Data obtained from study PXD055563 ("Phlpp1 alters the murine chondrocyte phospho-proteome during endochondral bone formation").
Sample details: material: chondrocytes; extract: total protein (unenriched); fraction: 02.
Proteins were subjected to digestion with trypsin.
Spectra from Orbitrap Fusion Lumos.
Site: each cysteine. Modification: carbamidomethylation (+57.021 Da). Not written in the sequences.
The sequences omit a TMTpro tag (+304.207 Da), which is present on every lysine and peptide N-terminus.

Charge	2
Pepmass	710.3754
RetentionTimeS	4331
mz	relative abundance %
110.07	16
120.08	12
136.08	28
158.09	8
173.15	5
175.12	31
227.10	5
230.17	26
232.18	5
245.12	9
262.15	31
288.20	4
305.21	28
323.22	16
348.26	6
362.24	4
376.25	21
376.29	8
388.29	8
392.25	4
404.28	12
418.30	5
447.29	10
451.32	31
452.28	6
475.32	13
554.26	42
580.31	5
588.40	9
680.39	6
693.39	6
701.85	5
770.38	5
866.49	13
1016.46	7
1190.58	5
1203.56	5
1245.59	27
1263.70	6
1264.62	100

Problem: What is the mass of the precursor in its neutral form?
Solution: M = (m/z − 1.00728) × 2 = 1418.736 Da.

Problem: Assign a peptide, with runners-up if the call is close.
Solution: VALYDYESR (high, 99%)

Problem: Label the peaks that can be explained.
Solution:
  175.12 y_1
  262.15 y_2
  554.26 y_4
  1016.46 y_8
  404.28 b_1
  475.32 b_2
  588.40 b_3
  866.49 b_5
  158.09 y_1-NH3
  245.12 y_2-NH3
  376.29 a_1
  136.08 imm(Y)
  305.21 intact tag

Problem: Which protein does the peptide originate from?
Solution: Proto-oncogene tyrosine-protein kinase Src (Src, P05480), residues 89 to 97.

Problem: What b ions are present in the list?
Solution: b1, b2, b3 and b5.